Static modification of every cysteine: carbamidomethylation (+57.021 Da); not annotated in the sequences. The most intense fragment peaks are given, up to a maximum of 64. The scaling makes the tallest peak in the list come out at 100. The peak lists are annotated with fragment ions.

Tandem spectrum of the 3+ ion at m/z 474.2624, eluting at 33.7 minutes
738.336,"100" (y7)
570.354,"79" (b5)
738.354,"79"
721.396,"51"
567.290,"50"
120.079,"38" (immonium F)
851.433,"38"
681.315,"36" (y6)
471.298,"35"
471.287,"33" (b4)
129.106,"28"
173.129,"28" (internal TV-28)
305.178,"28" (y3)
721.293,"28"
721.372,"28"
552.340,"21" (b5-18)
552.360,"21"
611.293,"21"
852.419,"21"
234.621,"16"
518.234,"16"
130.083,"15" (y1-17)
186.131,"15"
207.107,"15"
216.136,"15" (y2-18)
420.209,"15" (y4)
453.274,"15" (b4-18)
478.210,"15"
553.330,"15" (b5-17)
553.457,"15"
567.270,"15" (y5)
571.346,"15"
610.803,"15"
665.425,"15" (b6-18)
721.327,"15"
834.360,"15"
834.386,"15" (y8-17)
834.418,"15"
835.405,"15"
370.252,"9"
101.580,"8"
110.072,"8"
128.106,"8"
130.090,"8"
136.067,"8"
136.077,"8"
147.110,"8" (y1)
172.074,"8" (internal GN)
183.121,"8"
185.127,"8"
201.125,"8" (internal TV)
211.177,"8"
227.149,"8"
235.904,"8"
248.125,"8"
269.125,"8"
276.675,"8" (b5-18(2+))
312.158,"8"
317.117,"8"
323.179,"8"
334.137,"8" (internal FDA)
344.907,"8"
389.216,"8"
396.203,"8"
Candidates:
1. KIQTVLGNFDASK (prob. 90%)
Calculated mass: 1419.7722 Da
Bond coverage: 8 of 12
Observed mass: 1419.765 Da
Order taken from the database: K1-T4, A11-S12

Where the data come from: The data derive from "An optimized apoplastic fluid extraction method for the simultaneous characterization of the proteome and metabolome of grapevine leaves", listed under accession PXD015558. Material from Vitis vinifera was analysed. Conditions of this sample: material: leaf apoplastic fluid; extract: apoplastic proteins, methanol/ammonium acetate precipitated, in-gel trypsin digest. Peptides were produced with trypsin as the protease. The measurements were made on TripleTOF 6600.